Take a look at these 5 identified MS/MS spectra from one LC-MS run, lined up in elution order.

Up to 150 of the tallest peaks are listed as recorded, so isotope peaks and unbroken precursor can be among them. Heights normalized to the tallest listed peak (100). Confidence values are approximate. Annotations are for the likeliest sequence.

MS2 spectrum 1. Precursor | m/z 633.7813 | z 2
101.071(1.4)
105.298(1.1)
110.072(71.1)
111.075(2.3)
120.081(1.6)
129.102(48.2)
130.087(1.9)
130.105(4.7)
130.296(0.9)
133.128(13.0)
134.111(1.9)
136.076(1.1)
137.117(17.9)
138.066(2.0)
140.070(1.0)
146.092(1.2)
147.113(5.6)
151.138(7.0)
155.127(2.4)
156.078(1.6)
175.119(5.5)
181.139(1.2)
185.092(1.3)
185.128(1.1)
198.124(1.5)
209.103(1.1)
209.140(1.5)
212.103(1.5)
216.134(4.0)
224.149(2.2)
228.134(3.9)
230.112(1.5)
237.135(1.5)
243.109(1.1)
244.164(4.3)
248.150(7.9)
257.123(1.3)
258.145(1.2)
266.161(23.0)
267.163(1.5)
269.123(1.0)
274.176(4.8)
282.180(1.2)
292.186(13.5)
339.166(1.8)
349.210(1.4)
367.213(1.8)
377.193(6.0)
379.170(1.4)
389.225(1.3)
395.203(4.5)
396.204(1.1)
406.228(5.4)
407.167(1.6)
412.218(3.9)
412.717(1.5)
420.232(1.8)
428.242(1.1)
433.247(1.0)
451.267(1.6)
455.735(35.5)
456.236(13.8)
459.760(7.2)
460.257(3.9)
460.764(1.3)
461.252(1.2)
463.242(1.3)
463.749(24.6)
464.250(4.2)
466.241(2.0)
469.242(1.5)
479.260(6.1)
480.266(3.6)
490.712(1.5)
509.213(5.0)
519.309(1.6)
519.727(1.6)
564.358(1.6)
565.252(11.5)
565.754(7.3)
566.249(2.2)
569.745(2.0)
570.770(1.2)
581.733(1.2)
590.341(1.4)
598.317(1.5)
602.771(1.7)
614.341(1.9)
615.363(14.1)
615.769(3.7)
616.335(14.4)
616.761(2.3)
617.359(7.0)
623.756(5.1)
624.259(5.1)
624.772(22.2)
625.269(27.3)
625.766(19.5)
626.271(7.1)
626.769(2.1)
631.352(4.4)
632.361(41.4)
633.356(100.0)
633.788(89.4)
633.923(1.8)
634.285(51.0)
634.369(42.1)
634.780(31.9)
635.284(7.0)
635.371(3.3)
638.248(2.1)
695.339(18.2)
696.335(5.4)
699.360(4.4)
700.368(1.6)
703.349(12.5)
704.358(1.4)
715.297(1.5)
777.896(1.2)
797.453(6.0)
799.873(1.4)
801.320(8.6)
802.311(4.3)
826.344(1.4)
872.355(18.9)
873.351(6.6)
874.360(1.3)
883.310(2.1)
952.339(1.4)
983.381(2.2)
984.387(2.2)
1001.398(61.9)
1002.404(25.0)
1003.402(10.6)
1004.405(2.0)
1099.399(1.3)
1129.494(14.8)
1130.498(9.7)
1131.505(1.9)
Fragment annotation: y1 (175.119) | y4 (509.213) | y6 (801.320) | y7 (872.355) | y8 (1001.398) | y9 (1129.494) | y9++ (565.252) | b2 (266.161) | b3 (395.203) | b4 (466.241) | y8-H2O (983.381) | b2-H2O (248.150) | b3-H2O (377.193) | a3 (367.213) | prec-H2O++ (624.772) | prec-NH3++ (625.269) | internal KE (258.145) | imm(H) (110.072) | imm(Y) (136.076) | imm(H) iso1 (111.075) | b2 iso1 (267.163) | b3 iso1 (396.204) | y9++ iso1 (565.754) | prec-NH3++ iso1 (625.766) | prec-NH3++ iso2 (626.271) | prec-NH3++ iso3 (626.769) | y7 iso1 (873.351) | y7 iso2 (874.360) | y8-H2O iso1 (984.387) | y8 iso1 (1002.404) | y8 iso2 (1003.402) | y8 iso3 (1004.405) | y9 iso1 (1130.498) | y9 iso2 (1131.505)
Candidate: HKEAYEC[+57.0215]SSR
ID confidence: 99%
Mass error: +1.7 ppm
Intensity explained: 33%

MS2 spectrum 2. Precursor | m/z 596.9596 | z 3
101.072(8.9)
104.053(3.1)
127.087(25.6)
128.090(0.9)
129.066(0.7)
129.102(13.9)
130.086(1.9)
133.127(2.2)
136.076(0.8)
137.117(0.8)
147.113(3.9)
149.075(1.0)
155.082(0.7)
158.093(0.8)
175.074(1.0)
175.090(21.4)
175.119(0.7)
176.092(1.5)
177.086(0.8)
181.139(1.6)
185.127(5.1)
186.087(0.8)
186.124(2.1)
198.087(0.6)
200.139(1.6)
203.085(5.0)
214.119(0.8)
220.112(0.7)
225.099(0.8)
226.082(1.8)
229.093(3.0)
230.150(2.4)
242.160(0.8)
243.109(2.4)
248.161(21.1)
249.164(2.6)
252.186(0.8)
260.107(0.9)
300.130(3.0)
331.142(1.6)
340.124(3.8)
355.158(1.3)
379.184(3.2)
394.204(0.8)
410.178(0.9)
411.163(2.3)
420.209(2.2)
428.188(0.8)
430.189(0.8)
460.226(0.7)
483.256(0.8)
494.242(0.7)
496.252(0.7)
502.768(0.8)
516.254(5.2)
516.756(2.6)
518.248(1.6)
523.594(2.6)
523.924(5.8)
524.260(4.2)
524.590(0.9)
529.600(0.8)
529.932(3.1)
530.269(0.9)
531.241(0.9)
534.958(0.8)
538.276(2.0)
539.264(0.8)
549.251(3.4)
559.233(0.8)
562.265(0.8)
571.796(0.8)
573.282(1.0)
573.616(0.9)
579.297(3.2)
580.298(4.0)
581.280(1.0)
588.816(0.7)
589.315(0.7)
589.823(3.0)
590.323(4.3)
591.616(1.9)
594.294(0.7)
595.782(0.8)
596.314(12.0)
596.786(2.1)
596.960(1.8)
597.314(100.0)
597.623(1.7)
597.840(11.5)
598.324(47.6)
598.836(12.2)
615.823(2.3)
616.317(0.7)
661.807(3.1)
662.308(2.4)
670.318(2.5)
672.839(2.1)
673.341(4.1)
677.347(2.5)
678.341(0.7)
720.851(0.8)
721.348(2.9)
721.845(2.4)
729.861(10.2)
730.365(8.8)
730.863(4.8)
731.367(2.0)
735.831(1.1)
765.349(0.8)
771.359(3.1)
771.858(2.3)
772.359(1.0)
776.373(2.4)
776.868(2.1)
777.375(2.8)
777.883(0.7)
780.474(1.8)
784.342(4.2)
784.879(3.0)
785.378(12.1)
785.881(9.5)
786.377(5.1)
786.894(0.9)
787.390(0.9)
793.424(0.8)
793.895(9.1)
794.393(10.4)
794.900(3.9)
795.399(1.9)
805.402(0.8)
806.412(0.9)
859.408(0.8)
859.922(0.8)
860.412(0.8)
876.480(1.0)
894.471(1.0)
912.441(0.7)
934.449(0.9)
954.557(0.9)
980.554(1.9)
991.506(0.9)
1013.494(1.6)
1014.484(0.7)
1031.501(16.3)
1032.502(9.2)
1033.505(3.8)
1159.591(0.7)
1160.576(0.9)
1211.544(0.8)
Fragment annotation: y1 (147.113) | y2 (248.161) | y4 (420.209) | y5 (549.251) | y6 (677.347) | y7 (805.402) | y8 (934.449) | y9 (1031.501) | y9++ (516.254) | y10 (1159.591) | y10++ (580.298) | y11++ (615.823) | y12++ (672.839) | y13++ (729.861) | y14++ (793.895) | y14+++ (529.600) | y15++ (859.408) | b2 (203.085) | b3 (331.142) | b5 (559.233) | b14++ (771.359) | y1-H2O (129.102) | y1-NH3 (130.086) | y2-H2O (230.150) | y5-H2O (531.241) | y7-H2O++ (394.204) | y9-H2O (1013.494) | y9-NH3 (1014.484) | y10-NH3++ (571.796) | y13-H2O++ (720.851) | y13-NH3++ (721.348) | y14-H2O++ (784.879) | y14-NH3++ (785.378) | a2 (175.090) | prec+++ (596.960) | internal NA-CO (158.093) | internal NA (186.087) | internal AK (200.139) | internal NN (229.093) | internal QN (243.109) | internal MQ (260.107) | internal NNA (300.130) | internal PEQ (355.158) | internal QNNA (428.188) | internal KPEQ (483.256) | imm(Q) (101.072) | imm(M) (104.053) | a2 iso1 (176.092) | y2 iso1 (249.164) | y9++ iso1 (516.756) | y13-NH3++ iso1 (721.845) | y13++ iso1 (730.365) | y13++ iso2 (730.863) | y13++ iso3 (731.367) | b14++ iso1 (771.858) | b14++ iso2 (772.359) | y14-NH3++ iso1 (785.881) | y14-NH3++ iso2 (786.377) | y14++ iso1 (794.393) | y14++ iso2 (794.900) | y14++ iso3 (795.399) | y9 iso1 (1032.502) | y9 iso2 (1033.505)
Candidate: AMQNNAKPEQKEGDTK
ID confidence: 99%
Mass error: +5.4 ppm
Intensity explained: 44%

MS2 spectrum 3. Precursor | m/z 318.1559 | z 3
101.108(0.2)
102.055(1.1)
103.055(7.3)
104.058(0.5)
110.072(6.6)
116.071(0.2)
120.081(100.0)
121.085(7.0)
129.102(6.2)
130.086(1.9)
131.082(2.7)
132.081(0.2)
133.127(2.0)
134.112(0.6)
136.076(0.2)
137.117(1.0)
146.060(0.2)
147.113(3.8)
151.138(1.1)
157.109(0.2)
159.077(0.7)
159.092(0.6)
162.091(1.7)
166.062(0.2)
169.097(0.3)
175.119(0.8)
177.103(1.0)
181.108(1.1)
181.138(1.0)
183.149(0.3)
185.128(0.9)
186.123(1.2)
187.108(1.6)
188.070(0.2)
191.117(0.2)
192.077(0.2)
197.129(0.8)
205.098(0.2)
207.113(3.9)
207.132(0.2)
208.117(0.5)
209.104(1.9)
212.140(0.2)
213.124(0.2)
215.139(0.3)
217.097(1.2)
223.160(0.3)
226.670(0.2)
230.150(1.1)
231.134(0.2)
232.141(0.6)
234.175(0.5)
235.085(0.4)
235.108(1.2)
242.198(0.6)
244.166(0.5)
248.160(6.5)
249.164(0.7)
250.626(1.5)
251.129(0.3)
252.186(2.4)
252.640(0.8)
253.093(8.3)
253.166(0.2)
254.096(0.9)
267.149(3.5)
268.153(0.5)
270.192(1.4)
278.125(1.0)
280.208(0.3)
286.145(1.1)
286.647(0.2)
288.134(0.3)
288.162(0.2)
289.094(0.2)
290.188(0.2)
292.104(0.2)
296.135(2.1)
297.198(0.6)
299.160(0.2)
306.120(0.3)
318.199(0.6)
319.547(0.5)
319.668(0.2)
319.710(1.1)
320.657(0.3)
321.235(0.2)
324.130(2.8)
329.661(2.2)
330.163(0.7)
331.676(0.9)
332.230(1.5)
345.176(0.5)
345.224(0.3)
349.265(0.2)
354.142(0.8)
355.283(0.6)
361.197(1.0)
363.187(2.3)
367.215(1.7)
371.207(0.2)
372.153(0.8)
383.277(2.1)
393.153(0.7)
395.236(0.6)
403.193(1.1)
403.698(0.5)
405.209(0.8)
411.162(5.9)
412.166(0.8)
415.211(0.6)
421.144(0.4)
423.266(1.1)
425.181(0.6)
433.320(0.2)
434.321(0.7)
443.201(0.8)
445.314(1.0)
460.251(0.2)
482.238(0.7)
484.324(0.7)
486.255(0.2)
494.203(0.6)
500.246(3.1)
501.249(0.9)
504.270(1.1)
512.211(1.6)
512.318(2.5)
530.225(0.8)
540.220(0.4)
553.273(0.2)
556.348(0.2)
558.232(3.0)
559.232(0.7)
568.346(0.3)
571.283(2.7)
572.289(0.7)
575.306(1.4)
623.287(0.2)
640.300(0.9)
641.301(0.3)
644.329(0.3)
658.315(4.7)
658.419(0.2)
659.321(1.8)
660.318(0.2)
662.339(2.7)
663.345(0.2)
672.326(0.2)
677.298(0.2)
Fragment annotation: y1 (147.113) | y2 (248.160) | y3 (363.187) | y4 (500.246) | y4++ (250.626) | y5 (571.283) | y5++ (286.145) | y6 (658.315) | y6++ (329.661) | y7++ (403.193) | y1-H2O (129.102) | y1-NH3 (130.086) | y2-H2O (230.150) | y2-NH3 (231.134) | y2-NH3++ (116.071) | y3-H2O (345.176) | y4-H2O (482.238) | y5-H2O (553.273) | y6-H2O (640.300) | y6-H2O++ (320.657) | a2 (267.149) | internal SA-CO (131.082) | internal SA (159.077) | internal AH-CO (181.108) | internal FS-CO (207.113) | internal AH (209.104) | internal FS-H2O (217.097) | internal FS (235.108) | internal HD (253.093) | internal SAH-H2O (278.125) | internal SAH (296.135) | internal AHD (324.130) | internal HDT (354.142) | internal SAHD (411.162) | internal AHDT (425.181) | internal FSAH (443.201) | imm(K) (101.108) | imm(H) (110.072) | imm(F) (120.081) | imm(F) iso1 (121.085) | internal FS-CO iso1 (208.117) | y2 iso1 (249.164) | y4++ iso1 (251.129) | internal HD iso1 (254.096) | a2 iso1 (268.153) | y5++ iso1 (286.647) | y6++ iso1 (330.163) | y7++ iso1 (403.698) | internal SAHD iso1 (412.166) | y4 iso1 (501.249) | y5 iso1 (572.289) | y6-H2O iso1 (641.301) | y6 iso1 (659.321) | y6 iso2 (660.318)
Candidate: FFSAHDTK
ID confidence: 99%
Mass error: +0.9 ppm
Intensity explained: 74%

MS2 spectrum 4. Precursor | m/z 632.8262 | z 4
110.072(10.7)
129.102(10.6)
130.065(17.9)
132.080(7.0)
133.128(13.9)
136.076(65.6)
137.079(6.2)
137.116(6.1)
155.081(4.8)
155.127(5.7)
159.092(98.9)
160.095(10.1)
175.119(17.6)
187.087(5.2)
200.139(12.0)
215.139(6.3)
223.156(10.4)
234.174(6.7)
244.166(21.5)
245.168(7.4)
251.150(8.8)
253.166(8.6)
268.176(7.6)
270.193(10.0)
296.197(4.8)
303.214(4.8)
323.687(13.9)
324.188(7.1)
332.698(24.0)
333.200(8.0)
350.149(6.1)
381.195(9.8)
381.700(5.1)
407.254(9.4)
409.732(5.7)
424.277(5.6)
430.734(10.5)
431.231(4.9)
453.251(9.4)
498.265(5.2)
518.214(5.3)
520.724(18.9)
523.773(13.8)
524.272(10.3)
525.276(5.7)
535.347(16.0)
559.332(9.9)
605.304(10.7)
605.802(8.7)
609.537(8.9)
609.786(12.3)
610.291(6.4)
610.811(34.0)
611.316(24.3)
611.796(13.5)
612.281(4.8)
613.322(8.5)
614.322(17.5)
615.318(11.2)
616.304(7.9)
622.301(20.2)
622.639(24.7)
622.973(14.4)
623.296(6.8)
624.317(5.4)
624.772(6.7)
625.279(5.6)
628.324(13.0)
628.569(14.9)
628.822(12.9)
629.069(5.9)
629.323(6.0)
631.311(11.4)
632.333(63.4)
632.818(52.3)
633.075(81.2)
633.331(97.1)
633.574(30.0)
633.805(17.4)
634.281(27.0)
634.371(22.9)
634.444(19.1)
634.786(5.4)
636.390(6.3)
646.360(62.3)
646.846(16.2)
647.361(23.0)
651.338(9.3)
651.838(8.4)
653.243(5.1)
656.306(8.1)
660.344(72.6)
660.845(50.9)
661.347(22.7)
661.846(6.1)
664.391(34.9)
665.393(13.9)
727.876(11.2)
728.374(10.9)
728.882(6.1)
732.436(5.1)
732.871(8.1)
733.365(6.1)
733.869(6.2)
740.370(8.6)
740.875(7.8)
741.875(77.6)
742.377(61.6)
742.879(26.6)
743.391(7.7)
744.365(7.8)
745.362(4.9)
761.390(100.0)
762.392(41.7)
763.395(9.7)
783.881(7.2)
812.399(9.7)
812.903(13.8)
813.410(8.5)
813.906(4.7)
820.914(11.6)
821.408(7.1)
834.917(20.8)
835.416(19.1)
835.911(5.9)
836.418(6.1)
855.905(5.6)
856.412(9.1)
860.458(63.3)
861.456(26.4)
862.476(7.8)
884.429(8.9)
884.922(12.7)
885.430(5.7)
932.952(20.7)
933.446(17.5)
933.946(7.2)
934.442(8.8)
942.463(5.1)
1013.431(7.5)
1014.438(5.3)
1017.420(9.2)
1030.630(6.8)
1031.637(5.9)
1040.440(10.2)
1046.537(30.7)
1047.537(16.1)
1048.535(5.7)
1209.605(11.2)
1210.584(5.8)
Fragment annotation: y1 (175.119) | y2 (303.214) | y4 (559.332) | y5 (646.360) | y5++ (323.687) | y6 (761.390) | y6++ (381.195) | y7 (860.458) | y7++ (430.734) | y8 (1046.537) | y8++ (523.773) | y9 (1209.605) | y9++ (605.304) | y13++ (740.370) | y14++ (783.881) | y15++ (812.399) | y16++ (855.905) | y17++ (884.429) | y18++ (932.952) | y18+++ (622.301) | b2 (270.193) | b3 (407.254) | b4 (535.347) | b4++ (268.176) | b5 (664.391) | b5++ (332.698) | b7++ (409.732) | b8++ (453.251) | b13++ (610.811) | b14++ (660.344) | b15++ (741.875) | b16++ (834.917) | y6-NH3 (744.365) | b2-NH3 (253.166) | b14-H2O++ (651.338) | b15-H2O++ (732.871) | a5 (636.390) | prec-H2O++++ (628.324) | prec-NH3++++ (628.569) | internal PG (155.081) | internal YW (350.149) | imm(H) (110.072) | imm(Y) (136.076) | imm(W) (159.092) | imm(Y) iso1 (137.079) | imm(W) iso1 (160.095) | y5++ iso1 (324.188) | b5++ iso1 (333.200) | y6++ iso1 (381.700) | y8++ iso1 (524.272) | y9++ iso1 (605.802) | b13++ iso1 (611.316) | y18+++ iso1 (622.639) | y18+++ iso2 (622.973) | prec-NH3++++ iso1 (628.822) | prec-NH3++++ iso2 (629.069) | prec-NH3++++ iso3 (629.323) | y5 iso1 (647.361) | b14-H2O++ iso1 (651.838) | b14++ iso1 (660.845) | b14++ iso2 (661.347) | b14++ iso3 (661.846) | b5 iso1 (665.393) | y13++ iso1 (740.875) | b15++ iso1 (742.377) | b15++ iso2 (742.879) | y6-NH3 iso1 (745.362) | y6 iso1 (762.392) | y6 iso2 (763.395) | y15++ iso1 (812.903) | y15++ iso2 (813.410) | y15++ iso3 (813.906) | b16++ iso1 (835.416) | b16++ iso2 (835.911) | b16++ iso3 (836.418) | y16++ iso1 (856.412) | y7 iso1 (861.456) | y18++ iso1 (933.446) | y18++ iso2 (933.946) | y18++ iso3 (934.442) | y8 iso1 (1047.537) | y8 iso2 (1048.535)
Candidate: LRHKEPGSGSGGGVYWVDSQQKR
ID confidence: 99%
Mass error: +3.0 ppm
Intensity explained: 63%

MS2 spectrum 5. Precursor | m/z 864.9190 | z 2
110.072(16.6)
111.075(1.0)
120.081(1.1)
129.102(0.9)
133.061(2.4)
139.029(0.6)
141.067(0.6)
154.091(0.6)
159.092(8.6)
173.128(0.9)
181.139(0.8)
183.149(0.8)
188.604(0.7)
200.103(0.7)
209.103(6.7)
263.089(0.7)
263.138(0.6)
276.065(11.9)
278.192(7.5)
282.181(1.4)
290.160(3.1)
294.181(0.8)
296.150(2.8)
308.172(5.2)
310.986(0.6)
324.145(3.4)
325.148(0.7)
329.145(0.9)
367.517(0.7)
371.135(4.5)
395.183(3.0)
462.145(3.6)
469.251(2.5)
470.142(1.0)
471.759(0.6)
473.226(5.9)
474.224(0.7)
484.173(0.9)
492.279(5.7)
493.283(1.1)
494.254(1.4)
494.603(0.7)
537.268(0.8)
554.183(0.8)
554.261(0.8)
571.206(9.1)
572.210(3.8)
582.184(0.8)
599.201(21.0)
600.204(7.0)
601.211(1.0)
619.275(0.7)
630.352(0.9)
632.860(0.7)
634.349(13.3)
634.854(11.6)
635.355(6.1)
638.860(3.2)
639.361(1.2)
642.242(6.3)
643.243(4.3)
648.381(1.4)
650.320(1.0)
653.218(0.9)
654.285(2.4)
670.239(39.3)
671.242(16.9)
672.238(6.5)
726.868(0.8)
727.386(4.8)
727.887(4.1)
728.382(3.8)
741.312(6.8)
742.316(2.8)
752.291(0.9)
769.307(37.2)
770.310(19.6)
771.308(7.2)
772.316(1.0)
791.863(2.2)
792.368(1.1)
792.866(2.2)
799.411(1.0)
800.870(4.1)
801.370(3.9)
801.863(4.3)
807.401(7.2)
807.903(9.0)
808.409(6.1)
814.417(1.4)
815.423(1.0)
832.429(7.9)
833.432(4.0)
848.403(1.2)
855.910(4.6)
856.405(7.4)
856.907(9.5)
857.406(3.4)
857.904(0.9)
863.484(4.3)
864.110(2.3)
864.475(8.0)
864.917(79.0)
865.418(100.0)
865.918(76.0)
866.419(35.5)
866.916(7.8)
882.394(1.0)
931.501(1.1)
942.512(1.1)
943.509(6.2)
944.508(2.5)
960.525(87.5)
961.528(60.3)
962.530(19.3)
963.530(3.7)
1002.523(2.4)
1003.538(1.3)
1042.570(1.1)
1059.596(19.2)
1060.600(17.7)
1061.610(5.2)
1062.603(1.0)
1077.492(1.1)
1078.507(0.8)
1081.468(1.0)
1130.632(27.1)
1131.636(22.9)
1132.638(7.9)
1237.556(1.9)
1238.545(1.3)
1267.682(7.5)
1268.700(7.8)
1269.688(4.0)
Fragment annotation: y2 (294.181) | y4 (492.279) | y5 (648.381) | y8 (960.525) | y9 (1059.596) | y10 (1130.632) | y11 (1267.682) | y11++ (634.349) | y12++ (727.386) | y13++ (807.401) | b2 (276.065) | b3 (462.145) | b4 (599.201) | b5 (670.239) | b6 (769.307) | b10 (1237.556) | b10++ (619.275) | b13++ (791.863) | y1-H2O (129.102) | y8-H2O (942.512) | y8-NH3 (943.509) | y8-H2O++ (471.759) | y9-NH3 (1042.570) | a4 (571.206) | a5 (642.242) | a6 (741.312) | prec-H2O++ (855.910) | prec-NH3++ (856.405) | prec++ (864.917) | internal HA (209.103) | internal WH-CO (296.150) | internal HAV (308.172) | internal WH (324.145) | internal WHA (395.183) | internal PSQR (469.251) | internal C[+57.0215]WH (484.173) | imm(H) (110.072) | imm(F) (120.081) | imm(W) (159.092) | imm(H) iso1 (111.075) | internal WH iso1 (325.148) | y4 iso1 (493.283) | a4 iso1 (572.210) | b4 iso1 (600.204) | b4 iso2 (601.211) | y11++ iso1 (634.854) | y11++ iso2 (635.355) | a5 iso1 (643.243) | b5 iso1 (671.242) | y12++ iso1 (727.887) | y12++ iso2 (728.382) | a6 iso1 (742.316) | b6 iso1 (770.310) | b6 iso2 (771.308) | b6 iso3 (772.316) | b13++ iso1 (792.368) | y13++ iso1 (807.903) | y13++ iso2 (808.409) | prec-NH3++ iso1 (856.907) | prec-NH3++ iso2 (857.406) | prec-NH3++ iso3 (857.904) | prec++ iso1 (865.418) | prec++ iso2 (865.918) | prec++ iso3 (866.419) | y8-NH3 iso1 (944.508) | y8 iso1 (961.528) | y8 iso2 (962.530) | y8 iso3 (963.530) | y9 iso1 (1060.600) | y9 iso2 (1061.610) | y10 iso1 (1131.636) | y10 iso2 (1132.638)
Candidate: DC[+57.0215]WHAVPSQRPTFK
ID confidence: 99%
Mass error: +1.9 ppm
Intensity explained: 87%

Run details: The sample derives from Homo sapiens. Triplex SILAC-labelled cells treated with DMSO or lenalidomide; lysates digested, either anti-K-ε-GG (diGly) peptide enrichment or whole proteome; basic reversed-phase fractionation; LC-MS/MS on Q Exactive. Sample conditions: extract: whole proteome; method: triplex SILAC (light/medium/heavy), basic reversed-phase fractionation, Q Exactive; silac mix: light lenalidomide 1 uM, medium lenalidomide 10 uM, heavy DMSO; fraction: 05. Protease used: trypsin. The fragments were produced by HCD.